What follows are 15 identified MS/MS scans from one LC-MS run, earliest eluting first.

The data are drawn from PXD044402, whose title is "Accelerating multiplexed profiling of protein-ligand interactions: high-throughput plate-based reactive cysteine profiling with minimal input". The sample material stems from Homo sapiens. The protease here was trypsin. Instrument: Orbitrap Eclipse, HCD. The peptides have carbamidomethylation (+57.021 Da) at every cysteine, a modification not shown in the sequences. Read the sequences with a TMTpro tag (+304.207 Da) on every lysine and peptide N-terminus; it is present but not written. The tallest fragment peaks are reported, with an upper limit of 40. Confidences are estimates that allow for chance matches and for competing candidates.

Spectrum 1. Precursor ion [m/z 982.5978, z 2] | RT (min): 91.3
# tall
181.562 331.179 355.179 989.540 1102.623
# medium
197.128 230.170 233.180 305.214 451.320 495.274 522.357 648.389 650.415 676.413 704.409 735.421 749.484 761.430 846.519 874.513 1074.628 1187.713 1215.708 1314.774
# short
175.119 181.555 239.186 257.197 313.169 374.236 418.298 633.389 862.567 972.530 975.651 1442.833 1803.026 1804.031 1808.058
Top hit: FSHLVVDLVQAK - fairly high
Error: +3.0 ppm; Cleavages seen: 5 of 11; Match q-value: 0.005; Residues whose order the peaks leave open: F1-D7
Peak identities:
b7	1102.623
b8	1215.708
y1	451.320
y4	749.484
y2	522.357
intact tag	305.214
y3	650.415
b9	1314.774
a7	1074.628
a8	1187.713
b10	1442.833
y5	862.567
y3-NH3	633.389

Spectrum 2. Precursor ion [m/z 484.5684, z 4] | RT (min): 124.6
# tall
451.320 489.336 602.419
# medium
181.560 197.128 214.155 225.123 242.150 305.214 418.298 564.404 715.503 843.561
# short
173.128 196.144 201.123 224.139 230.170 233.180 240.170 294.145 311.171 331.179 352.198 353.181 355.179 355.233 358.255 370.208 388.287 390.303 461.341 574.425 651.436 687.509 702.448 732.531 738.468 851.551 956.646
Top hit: LALIQLQISSIK - high
Error: +1.0 ppm; Cleavages seen: 11 of 11; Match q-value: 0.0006; Residues whose order the peaks leave open: none
Peak identities:
b3	602.419
y1	451.320
b2	489.336
b1	418.298
b4	715.503
internal IQ	242.150
b5	843.561
internal IQ-CO	214.155
y2	564.404
intact tag	305.214
y3	651.436
a1	390.303
y4	738.468
internal IS-CO	173.128
a3	574.425
internal QLQ	370.208
a2	461.341
internal LIQ	355.233
y5	851.551
a4	687.509
internal IS	201.123
b6	956.646

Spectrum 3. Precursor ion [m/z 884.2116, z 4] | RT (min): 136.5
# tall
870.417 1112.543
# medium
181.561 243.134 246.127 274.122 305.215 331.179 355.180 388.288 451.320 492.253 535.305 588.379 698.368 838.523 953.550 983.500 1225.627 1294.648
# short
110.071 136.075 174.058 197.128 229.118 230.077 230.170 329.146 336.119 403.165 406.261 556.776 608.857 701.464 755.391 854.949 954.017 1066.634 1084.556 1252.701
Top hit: TEYGDLELCIEVVDNVQDAIDHIHK - high
Error: +4.7 ppm; Cleavages seen: 17 of 24; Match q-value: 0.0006; Residues whose order the peaks leave open: C9-E11, D14-Q17, D18-A19
Peak identities:
b5	870.417
b7	1112.543
y2	588.379
y1	451.320
b6	983.500
b2	535.305
b8	1225.627
internal LC-CO	246.127
internal LE	243.134
y4	838.523
intact tag	305.215
b3	698.368
internal LC	274.122
y5	953.550
y3	701.464
internal ELC	403.165
b4	755.391
imm H	110.071
y14 2+	954.017
internal YGD	336.119
imm Y	136.075
internal DN	230.077
b1	406.261
y12 2+	854.949
internal VDN	329.146
internal DL	229.118
y8	1252.701
y6	1066.634
a7	1084.556

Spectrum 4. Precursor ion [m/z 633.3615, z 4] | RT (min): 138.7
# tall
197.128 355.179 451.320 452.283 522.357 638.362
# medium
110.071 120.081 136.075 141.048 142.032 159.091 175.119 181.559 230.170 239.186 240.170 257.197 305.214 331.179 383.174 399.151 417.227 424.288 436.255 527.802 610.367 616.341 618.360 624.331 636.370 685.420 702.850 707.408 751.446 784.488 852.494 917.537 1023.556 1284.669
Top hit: FWITNGPDADVLIVYAK - high
Error: +1.6 ppm; Cleavages seen: 9 of 16; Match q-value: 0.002; Residues whose order the peaks leave open: N5-G6, P7-I13
Peak identities:
b2	638.362
y1	451.320
b1	452.283
y2	522.357
b3	751.446
imm Y	136.075
y3	685.420
internal PDAD	399.151
intact tag	305.214
a1	424.288
b4	852.494
y4	784.488
imm W	159.091
b6	1023.556
imm F	120.081
a2	610.367

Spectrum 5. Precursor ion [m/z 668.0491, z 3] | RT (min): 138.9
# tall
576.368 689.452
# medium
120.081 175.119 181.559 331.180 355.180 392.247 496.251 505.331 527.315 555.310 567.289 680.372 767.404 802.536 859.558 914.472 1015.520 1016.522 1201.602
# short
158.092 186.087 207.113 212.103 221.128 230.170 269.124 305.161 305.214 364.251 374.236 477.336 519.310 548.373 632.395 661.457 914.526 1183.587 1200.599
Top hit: SLALLGQTFSLASSFR - high
Error: +1.7 ppm; Cleavages seen: 13 of 15; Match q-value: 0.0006; Residues whose order the peaks leave open: S13-F15
Peak identities:
b3	576.368
b4	689.452
b1	392.247
y7	767.404
b2	505.331
y8	914.472
y5	567.289
b5	802.536
imm F	120.081
y4	496.251
y1	175.119
y9	1015.520
y6	680.372
b6	859.558
a4	661.457
y11	1200.599
internal GQ	186.087
a1	364.251
intact tag	305.214
a3	548.373
y2-NH3	305.161
a2	477.336
y1-NH3	158.092

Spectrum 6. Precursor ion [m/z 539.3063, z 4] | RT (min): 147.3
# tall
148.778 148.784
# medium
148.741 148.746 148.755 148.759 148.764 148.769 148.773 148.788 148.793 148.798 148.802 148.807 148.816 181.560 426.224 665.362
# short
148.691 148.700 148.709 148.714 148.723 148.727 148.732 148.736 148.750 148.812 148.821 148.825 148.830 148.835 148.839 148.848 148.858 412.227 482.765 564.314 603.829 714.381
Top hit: YM[Oxidation]VHLLELAVTFIER - fairly high
Error: +3.8 ppm; Cleavages seen: 6 of 14; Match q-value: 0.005; Residues whose order the peaks leave open: Y1-V3, L6-E7, L8-V10, F12-R15
Peak identities:
b4 2+	426.224
y5	665.362
b5 2+	482.765
y4	564.314
b7 2+	603.829
b3	714.381

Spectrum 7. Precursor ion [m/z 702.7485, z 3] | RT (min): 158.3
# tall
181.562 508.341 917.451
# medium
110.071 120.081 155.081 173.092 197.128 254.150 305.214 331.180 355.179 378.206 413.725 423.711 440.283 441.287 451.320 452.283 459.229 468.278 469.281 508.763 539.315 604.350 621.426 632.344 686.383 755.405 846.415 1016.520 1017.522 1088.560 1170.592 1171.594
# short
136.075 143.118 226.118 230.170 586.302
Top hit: FSFCAVATLALLGK - high
Error: +1.5 ppm; Cleavages seen: 9 of 13; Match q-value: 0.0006; Residues whose order the peaks leave open: A7-L11
Peak identities:
b5	917.451
y2	508.341
imm F	120.081
y3	621.426
y1	451.320
b4	846.415
b3	686.383
b6 isotope	1017.522
intact tag	305.214
b6	1016.520
b8-H2O	1170.592
b1	452.283
b2	539.315

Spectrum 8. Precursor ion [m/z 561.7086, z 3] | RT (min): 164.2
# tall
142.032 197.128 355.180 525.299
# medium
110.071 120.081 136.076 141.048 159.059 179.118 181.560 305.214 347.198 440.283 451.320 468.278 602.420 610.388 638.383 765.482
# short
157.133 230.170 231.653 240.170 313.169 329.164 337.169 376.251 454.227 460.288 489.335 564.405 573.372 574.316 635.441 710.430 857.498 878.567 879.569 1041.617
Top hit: ALLYLVAALK - fairly high
Error: +2.9 ppm; Cleavages seen: 8 of 9; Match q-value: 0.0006; Residues whose order the peaks leave open: V6-A7
Peak identities:
b4	765.482
y1	451.320
b3	602.420
imm Y	136.076
intact tag	305.214
b2	489.335
b5	878.567
y2	564.405
y3	635.441
b1	376.251

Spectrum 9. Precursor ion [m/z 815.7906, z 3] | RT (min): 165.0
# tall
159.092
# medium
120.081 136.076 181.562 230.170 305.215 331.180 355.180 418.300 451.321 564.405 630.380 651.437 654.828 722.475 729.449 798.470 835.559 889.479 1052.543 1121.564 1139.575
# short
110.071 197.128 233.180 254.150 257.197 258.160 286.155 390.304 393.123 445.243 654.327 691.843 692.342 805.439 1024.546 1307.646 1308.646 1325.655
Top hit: LPDVCYSWWVLASLK - high
Error: +3.1 ppm; Cleavages seen: 12 of 14; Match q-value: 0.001; Residues whose order the peaks leave open: P2-D3, W9-V10
Peak identities:
imm W	159.092
y1	451.321
b1	418.300
b4	729.449
b3	630.380
imm Y	136.076
b7-H2O	1121.564
y3	651.437
b5	889.479
b7	1139.575
y4	722.475
y2	564.405
b6	1052.543
y5	835.559
intact tag	305.215
a1	390.304
internal WV-CO	258.160
b8-H2O isotope	1308.646
b8-H2O	1307.646
internal WV	286.155
a6	1024.546
b8	1325.655

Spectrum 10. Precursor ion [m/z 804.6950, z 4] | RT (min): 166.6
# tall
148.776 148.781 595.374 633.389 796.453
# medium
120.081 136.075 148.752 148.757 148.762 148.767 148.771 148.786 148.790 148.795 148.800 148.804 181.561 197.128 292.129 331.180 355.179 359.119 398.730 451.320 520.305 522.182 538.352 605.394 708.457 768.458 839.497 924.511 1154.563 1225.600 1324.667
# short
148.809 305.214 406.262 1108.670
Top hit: TNLYQDDAVTGEAAGLALGLVMLGSK - high
Error: +3.2 ppm; Cleavages seen: 14 of 25; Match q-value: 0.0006; Residues whose order the peaks leave open: T10-L18, G19-V21
Peak identities:
b3	633.389
y3	595.374
b4	796.453
imm Y	136.075
y1	451.320
b2	520.305
b8	1225.600
b7	1154.563
y2	538.352
y4	708.457
y5	839.497
a3	605.394
internal QDD	359.119
b5	924.511
b9	1324.667
internal YQ	292.129
a4	768.458
internal YQDD	522.182
b1	406.262
y8	1108.670
intact tag	305.214

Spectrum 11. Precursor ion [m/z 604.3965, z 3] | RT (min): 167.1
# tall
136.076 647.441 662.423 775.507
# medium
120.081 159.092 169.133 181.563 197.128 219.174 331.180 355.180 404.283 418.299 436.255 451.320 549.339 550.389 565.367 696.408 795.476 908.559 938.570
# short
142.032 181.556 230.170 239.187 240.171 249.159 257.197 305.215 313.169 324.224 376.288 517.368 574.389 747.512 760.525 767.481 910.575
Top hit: MILIYLLPVK - high
Error: +1.4 ppm; Cleavages seen: 9 of 9; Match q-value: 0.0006; Residues whose order the peaks leave open: none
Peak identities:
b3	662.423
b4	775.507
y3	647.441
imm Y	136.076
y1	451.320
b2	549.339
b5	938.570
b1	436.255
internal PV	197.128
y2	550.389
internal PV-CO	169.133
intact tag	305.215
a4	747.512
y3 2+	324.224
a5	910.575
y4	760.525

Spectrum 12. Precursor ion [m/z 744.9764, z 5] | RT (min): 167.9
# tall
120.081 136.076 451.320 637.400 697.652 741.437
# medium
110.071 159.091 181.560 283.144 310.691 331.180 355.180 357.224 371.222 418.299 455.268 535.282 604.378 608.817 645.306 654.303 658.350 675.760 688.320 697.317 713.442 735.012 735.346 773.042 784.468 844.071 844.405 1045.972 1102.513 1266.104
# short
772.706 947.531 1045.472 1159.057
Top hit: LWHPACFVCSTCHELLVDMIYFWK - high
Error: +1.2 ppm; Cleavages seen: 16 of 23; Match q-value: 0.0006; Residues whose order the peaks leave open: P4-A5, C9-H13, V17-D18, M19-I20
Peak identities:
y1	451.320
y2	637.400
imm Y	136.076
b14 3+ isotope	697.652
imm F	120.081
b3	741.437
b15 3+ isotope	735.346
imm W	159.091
b14 3+	697.317
imm H	110.071
b2	604.378
b18 3+ isotope	844.405
b1	418.299
y3	784.468
b3 2+	371.222
b15 3+	735.012
a3	713.442
b16 3+ isotope	773.042
b5 2+	455.268
b6 2+	535.282
b8 2+	658.350
b7 2+	608.817
b14 2+ isotope	1045.972
y2-NH3 2+	310.691
b13 3+	654.303
b18 3+	844.071
y4	947.531
b16 3+	772.706
b14 2+	1045.472

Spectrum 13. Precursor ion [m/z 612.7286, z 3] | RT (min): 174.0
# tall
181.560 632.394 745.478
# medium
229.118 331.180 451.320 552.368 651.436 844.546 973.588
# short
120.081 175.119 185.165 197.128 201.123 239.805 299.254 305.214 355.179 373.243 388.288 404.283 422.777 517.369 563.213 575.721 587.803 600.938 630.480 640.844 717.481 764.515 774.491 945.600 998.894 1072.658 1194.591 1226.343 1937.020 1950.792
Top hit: VLDLVEVLVTK - high
Error: +0.6 ppm; Cleavages seen: 10 of 10; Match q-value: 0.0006; Residues whose order the peaks leave open: none
Peak identities:
b4	745.478
b3	632.394
y2	552.368
b6	973.588
y1	451.320
b5	844.546
y3	651.436
internal LD	229.118
b1	404.283
intact tag	305.214
internal VT	201.123
y4	764.515
b2	517.369
b7	1072.658
a4	717.481
a6	945.600

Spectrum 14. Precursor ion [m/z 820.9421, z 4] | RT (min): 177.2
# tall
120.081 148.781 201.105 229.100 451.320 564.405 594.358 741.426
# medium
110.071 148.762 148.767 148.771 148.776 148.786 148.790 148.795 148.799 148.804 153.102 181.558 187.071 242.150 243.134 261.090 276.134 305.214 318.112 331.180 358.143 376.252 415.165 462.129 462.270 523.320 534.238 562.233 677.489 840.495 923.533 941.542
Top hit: AFAFVTFADDQIAQSLCGEDLIIK - fairly high
Error: +1.4 ppm; Cleavages seen: 9 of 23; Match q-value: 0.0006; Residues whose order the peaks leave open: F7-L21
Peak identities:
y2	564.405
imm F	120.081
b4	741.426
y1	451.320
b3	594.358
b5	840.495
internal QI	242.150
b6	941.542
y3	677.489
b6-H2O	923.533
internal CGED	462.129
b2	523.320
b1	376.252
internal AD	187.071
intact tag	305.214

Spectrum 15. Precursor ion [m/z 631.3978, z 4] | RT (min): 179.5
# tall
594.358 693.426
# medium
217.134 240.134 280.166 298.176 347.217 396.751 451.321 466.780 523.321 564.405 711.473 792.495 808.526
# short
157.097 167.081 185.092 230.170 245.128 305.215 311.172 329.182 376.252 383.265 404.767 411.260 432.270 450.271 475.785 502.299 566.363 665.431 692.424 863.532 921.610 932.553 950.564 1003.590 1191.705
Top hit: AFAVVASALGIPSLLPFLK - high
Error: +3.5 ppm; Cleavages seen: 13 of 18; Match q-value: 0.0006; Residues whose order the peaks leave open: A8-G10, I11-L14
Peak identities:
b4	693.426
b3	594.358
y4	808.526
y1	451.321
y2	564.405
internal IPS	298.176
internal IPS-H2O	280.166
b5	792.495
internal PF-CO	217.134
y3	711.473
b2	523.321
internal PF	245.128
internal PS-H2O	167.081
internal PS	185.092
b1	376.252
b6	863.532
y4 2+	404.767
internal IPSL	411.260
a4	665.431
b7-H2O	932.553
b8-H2O	1003.590
intact tag	305.215
y5	921.610
internal VASA	329.182
b10	1191.705
b7	950.564
a3	566.363
internal PS-CO	157.097